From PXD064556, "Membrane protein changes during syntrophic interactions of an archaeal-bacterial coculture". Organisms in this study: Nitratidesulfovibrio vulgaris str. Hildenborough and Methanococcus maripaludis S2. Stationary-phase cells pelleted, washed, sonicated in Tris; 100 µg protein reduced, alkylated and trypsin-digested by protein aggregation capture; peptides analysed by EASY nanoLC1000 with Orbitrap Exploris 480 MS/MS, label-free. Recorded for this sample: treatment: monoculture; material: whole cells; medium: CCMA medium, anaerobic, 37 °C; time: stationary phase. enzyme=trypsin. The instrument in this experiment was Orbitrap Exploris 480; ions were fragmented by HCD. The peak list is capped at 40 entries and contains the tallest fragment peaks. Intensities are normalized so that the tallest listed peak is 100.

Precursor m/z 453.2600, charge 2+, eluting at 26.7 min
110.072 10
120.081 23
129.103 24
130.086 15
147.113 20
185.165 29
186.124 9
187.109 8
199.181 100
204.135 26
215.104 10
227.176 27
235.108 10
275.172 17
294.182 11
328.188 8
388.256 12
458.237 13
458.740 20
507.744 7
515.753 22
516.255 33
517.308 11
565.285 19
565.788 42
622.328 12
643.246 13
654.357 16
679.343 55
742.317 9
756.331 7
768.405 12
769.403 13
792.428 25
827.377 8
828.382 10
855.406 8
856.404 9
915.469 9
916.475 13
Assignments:
120.081 → imm F
129.103 → y1-H2O
130.086 → y1-NH3
147.113 → y1
199.181 → a2
227.176 → b2
294.182 → y2
622.328 → y5
679.343 → y6
792.428 → y7
Best hit: LLGDNVFK (prob. 0.99)
Modified residues: none | Molecular formula: C42H68N10O12 | Calculated monoisotopic mass: 904.5018 Da | Intensity explained: 42% | Bonds covered: 5 of 7 | Protein: Elongation factor 1-alpha (tuf, Q6LXI1) | Position in protein: 191-198 | Protein's organism: Methanococcus maripaludis | Neutral mass: 904.505 Da